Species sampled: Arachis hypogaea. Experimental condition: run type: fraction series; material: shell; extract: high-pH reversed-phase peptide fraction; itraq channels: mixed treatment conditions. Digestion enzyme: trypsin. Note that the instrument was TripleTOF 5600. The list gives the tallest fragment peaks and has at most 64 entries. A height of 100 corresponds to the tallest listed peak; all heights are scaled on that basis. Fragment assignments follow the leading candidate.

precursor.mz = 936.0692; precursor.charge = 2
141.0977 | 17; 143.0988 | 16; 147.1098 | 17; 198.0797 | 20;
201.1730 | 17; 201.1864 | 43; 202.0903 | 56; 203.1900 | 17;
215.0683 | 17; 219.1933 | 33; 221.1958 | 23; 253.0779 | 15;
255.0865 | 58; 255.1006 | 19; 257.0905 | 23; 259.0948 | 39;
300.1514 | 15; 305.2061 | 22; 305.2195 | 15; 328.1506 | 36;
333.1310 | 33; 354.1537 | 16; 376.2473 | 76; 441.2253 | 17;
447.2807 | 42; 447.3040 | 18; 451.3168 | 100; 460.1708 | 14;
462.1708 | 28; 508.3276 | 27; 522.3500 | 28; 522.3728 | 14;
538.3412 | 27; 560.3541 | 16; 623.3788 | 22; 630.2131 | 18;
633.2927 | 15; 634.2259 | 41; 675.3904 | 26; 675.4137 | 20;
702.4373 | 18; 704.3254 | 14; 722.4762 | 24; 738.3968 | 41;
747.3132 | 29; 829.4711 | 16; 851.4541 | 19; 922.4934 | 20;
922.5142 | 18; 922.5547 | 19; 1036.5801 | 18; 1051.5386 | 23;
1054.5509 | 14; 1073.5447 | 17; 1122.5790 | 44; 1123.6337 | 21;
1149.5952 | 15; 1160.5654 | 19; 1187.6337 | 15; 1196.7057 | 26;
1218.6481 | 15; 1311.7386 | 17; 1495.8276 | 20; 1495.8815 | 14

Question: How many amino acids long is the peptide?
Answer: 12 residues in total.

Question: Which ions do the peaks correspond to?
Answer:
  300.1514 internal ALD
  376.2473 b1
  447.2807 b2
  451.3168 y1
  522.3500 y2
  675.3904 b4
  722.4762 y4
  1036.5801 b7
  1196.7057 y8
  1218.6481 b9-H2O
  1311.7386 y9
  1495.8815 y11

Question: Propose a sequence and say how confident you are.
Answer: (itraq8)-AALDFDVLSIAK(itraq8) - 99%

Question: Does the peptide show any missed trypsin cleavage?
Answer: No missed sites.

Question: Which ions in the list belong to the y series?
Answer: y1, y2, y4, y8, y9 and y11.

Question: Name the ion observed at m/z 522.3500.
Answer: m/z 522.3500 is identified as y2, representing the last 2 residues (AK), charge 1+.